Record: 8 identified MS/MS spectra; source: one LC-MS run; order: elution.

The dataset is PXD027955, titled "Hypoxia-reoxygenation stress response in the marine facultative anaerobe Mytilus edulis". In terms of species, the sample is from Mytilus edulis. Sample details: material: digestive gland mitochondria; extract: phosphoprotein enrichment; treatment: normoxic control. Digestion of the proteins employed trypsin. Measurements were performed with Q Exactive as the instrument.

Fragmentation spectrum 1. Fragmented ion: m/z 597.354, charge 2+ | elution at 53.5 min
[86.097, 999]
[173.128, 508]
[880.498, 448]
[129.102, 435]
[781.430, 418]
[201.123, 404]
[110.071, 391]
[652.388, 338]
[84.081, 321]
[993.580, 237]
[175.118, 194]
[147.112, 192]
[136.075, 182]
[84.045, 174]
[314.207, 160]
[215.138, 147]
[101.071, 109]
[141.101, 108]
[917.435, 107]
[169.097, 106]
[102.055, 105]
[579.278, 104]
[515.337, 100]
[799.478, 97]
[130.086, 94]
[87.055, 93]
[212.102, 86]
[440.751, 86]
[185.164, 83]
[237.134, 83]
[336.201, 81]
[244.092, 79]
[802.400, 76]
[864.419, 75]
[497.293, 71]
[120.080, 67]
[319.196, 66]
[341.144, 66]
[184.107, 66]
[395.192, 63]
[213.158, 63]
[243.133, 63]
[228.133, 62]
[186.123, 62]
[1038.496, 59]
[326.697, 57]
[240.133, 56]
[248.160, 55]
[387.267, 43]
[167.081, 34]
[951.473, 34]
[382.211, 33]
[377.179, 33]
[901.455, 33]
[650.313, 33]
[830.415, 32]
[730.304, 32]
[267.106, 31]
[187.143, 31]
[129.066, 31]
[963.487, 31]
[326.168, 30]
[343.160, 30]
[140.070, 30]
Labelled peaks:
ion	m/z
y1	175.118
y4	515.337
y5	652.388
y5(2+)	326.697
y7	880.498
y7(2+)	440.751
y8	993.580
y8(2+)	497.293
K-17 immonium	84.081
L/I immonium	86.097
N immonium	87.055
H immonium	110.071
Rank 1: KALPMHNLLR via the M+1 peak (fairly high, 95%)

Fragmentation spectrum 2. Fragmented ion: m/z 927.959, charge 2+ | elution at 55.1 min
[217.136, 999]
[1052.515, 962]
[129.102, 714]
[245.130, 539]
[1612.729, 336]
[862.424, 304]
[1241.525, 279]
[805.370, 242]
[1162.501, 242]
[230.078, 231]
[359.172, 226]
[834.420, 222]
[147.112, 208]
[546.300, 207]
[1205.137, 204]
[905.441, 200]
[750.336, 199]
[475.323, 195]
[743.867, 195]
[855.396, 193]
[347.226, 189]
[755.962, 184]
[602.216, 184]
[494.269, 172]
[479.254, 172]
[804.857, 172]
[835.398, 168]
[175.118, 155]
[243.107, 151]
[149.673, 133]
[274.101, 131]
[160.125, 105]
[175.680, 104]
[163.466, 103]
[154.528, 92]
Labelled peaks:
ion	m/z
y1	147.112
y3	347.226
y4	475.323
y7	834.420
y8	905.441
y9	1052.515
y14(2+)	805.370
b2	245.130
b3	359.172
b14(2+)	804.857
y1-18	129.102
a2	217.136
internal ND	230.078
Rank 1: MINDAEKFADEDKTVK via the M+1 peak (fairly high, 90%)

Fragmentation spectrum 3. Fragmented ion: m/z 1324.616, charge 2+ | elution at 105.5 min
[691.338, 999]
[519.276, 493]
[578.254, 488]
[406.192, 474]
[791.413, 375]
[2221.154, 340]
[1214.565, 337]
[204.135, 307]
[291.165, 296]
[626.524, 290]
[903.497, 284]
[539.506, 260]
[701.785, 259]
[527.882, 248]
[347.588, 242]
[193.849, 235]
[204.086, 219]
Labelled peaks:
ion	m/z
y2	204.135
y3	291.165
y4	406.192
y5	519.276
y11	1214.565
b6	691.338
b8	903.497
internal PDEHV	578.254
Rank 1: VLPDEHVIDQGDDGDNFYVIDSGK via the M+1 peak (fairly high, 90%)

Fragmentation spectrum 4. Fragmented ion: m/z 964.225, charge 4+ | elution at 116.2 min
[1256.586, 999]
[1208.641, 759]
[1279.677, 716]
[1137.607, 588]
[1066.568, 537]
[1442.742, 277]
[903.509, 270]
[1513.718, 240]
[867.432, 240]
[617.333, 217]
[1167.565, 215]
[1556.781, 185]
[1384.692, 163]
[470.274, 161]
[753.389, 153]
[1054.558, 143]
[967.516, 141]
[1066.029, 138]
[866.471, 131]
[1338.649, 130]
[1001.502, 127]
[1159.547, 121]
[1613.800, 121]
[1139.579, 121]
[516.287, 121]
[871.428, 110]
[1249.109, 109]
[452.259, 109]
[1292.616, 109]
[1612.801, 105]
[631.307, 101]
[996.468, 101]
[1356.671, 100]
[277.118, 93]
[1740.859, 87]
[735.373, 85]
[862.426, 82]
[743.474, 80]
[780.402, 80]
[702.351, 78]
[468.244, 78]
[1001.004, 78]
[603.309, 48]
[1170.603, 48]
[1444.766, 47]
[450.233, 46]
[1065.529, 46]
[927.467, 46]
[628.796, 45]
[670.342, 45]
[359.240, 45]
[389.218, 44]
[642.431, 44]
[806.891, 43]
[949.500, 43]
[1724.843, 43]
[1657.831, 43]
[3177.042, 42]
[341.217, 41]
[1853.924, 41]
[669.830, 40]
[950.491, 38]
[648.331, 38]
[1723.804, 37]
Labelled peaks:
ion	m/z
y5	516.287
y6	617.333
y7	780.402
y8	867.432
y9	996.468
y10	1159.547
y11	1256.586
y11(2+)	628.796
y12	1384.692
y13	1513.718
y14	1612.801
y14(2+)	806.891
y15	1740.859
y16	1853.924
y16(2+)	927.467
y17(2+)	1001.004
y18(2+)	1065.529
y20(2+)	1167.565
y21(2+)	1249.109
y22(2+)	1292.616
b4	470.274
b7	753.389
b8	866.471
b9	967.516
b10	1054.558
b13	1356.671
b16	1723.804
b16(2+)	862.426
b4-18	452.259
b7-18	735.373
b9-18	949.500
b9-17	950.491
b13-18	1338.649
b13-18(2+)	669.830
b31-17(2+)	1724.843
internal FE	277.118
internal LQV	341.217
internal FLQ	389.218
y17(2+) M+1	1001.502
y18(2+) M+1	1066.029
y14 M+1	1613.800
Rank 1: ELARPGELTSNTSYGFEFLQVEKPYESYTGANVR via the M+1 peak (high, 99%)

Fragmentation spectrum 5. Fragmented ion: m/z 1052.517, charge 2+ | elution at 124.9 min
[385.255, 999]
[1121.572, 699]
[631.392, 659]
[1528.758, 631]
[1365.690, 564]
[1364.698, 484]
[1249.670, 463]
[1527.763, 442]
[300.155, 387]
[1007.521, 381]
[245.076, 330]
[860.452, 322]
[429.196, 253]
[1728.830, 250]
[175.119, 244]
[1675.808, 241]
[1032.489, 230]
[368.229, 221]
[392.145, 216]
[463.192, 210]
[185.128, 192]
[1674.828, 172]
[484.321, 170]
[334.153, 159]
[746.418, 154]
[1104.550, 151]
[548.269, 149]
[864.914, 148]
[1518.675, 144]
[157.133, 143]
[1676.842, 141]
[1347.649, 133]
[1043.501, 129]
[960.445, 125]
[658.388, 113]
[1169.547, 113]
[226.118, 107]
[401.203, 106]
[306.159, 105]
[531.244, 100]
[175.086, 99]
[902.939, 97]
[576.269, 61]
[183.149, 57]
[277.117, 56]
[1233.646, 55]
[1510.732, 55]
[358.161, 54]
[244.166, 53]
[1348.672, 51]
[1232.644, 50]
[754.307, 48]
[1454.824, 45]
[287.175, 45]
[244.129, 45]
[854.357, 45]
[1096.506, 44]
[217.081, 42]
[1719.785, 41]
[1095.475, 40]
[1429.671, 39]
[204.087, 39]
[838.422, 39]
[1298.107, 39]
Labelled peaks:
ion	m/z
y1	175.119
y3	385.255
y4	484.321
y5	631.392
y6	746.418
y7	860.452
y8	1007.521
y9	1121.572
y10	1249.670
y11	1364.698
y12	1527.763
y13	1674.828
b2	185.128
b3	300.155
b4	429.196
b5	576.269
b7	854.357
b9	1096.506
y3-17	368.229
y9-17	1104.550
y10-17	1232.644
y11-17	1347.649
y12-17	1510.732
a2	157.133
a4	401.203
a5	548.269
prec-17(2+)	1043.501
internal DE-28	217.081
internal DK	244.129
internal DE	245.076
internal EF	277.117
internal LDE	358.161
internal DEF	392.145
y10-17 M+1	1233.646
y11 M+1	1365.690
y12 M+1	1528.758
Rank 1: ALDEFYDKNFNDFVPLR via the M+1 peak (high, 99%)

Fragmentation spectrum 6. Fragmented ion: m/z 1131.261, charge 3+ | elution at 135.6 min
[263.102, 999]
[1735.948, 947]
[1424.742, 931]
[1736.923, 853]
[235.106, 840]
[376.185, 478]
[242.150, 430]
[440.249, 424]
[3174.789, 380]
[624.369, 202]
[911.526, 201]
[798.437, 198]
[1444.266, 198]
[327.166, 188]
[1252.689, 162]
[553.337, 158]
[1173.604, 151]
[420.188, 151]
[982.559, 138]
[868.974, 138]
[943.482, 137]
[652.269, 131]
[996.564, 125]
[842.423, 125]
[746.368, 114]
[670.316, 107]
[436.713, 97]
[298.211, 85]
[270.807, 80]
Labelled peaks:
ion	m/z
y7	798.437
y8	911.526
y9	982.559
y12	1252.689
y14	1424.742
y17	1735.948
y30(2+)	1444.266
b2	263.102
b3	376.185
b9	943.482
a2	235.106
internal IQ	242.150
internal ALI	298.211
internal PASA	327.166
internal PASAL	440.249
Rank 1: DFIQPASALIAASNAANPTIGDQAAALNLSHTVK via the M+1 peak (fairly high, 90%)

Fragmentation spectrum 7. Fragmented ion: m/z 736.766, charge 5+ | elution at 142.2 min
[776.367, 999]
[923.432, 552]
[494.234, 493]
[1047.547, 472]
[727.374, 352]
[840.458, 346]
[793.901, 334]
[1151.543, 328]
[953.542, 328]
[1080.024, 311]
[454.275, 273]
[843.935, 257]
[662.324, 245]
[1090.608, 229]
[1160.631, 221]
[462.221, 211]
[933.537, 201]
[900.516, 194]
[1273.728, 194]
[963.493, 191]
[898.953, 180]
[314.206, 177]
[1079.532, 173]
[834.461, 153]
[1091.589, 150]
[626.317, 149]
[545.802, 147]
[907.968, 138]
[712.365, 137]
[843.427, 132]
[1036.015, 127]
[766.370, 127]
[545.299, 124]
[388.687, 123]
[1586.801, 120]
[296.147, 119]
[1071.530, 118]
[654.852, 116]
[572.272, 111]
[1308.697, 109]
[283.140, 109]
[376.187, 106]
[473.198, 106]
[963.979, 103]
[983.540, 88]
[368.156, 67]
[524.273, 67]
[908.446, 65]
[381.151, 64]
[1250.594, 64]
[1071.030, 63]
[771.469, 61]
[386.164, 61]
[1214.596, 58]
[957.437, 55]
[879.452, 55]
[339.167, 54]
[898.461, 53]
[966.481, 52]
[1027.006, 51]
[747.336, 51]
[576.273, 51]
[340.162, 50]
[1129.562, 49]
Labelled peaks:
ion	m/z
y4	454.275
y6	626.317
y7	727.374
y8	840.458
y9	953.542
y10	1090.608
y10(2+)	545.802
y12	1308.697
y12(2+)	654.852
y13(2+)	712.365
y14	1586.801
y14(2+)	793.901
y15(2+)	843.427
y18(2+)	1036.015
y19(2+)	1079.532
y23(2+)	1214.596
b5	494.234
b6(2+)	296.147
b7	662.324
b8	776.367
b8(2+)	388.687
b9	923.432
b9(2+)	462.221
b11	1151.543
b11(2+)	576.273
b12	1250.594
y16-18(2+)	898.461
y16-17(2+)	898.953
y18-18(2+)	1027.006
y19-17(2+)	1071.030
internal PAN	283.140
internal EQQ-18	368.156
internal FLD	376.187
internal HGGE	381.151
internal EQQ	386.164
internal SEQQ	473.198
y15(2+) M+1	843.935
y19-17(2+) M+1	1071.530
Rank 1: LHGGEPANFLDVGGGVSEQQVYDAFHLLTGDAHVK via the M+2 peak (high, 99%)

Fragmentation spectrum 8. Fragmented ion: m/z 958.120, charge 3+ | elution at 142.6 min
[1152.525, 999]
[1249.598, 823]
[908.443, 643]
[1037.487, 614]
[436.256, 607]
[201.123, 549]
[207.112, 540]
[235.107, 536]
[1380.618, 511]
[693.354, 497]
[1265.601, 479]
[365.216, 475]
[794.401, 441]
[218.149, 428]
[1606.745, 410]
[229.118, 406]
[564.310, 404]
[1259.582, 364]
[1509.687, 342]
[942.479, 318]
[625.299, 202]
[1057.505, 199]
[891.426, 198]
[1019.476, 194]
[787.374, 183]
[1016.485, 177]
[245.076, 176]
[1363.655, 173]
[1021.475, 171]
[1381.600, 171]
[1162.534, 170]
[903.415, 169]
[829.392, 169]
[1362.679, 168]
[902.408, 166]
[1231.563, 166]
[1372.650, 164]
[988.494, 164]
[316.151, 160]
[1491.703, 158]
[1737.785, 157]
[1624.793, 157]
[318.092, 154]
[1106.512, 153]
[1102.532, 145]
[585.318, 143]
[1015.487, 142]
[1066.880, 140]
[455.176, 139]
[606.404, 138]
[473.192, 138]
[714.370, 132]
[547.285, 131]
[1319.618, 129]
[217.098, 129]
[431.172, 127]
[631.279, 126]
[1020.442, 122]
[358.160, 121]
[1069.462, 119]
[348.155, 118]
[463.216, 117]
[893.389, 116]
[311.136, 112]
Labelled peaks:
ion	m/z
y2	218.149
y3	365.216
y4	436.256
y5	564.310
y6	693.354
y7	794.401
y8	908.443
y9	1037.487
y10	1152.525
y11	1265.601
y12	1380.618
y13	1509.687
y15	1737.785
b2	235.107
b4	463.216
b8	893.389
b9	1021.475
b11	1249.598
b11(2+)	625.299
b12	1362.679
b13	1491.703
b14	1606.745
y2-17	201.123
y5-17	547.285
y8-17	891.426
y9-18	1019.476
b2-18	217.098
b11-18	1231.563
a2	207.112
internal LD	229.118
internal ED	245.076
internal SLD	316.151
internal DSD	318.092
internal DIE	358.160
Rank 1: FSLDSDLDKLDIEDLDENTEQAFAK via the M+1 peak (high, 99%)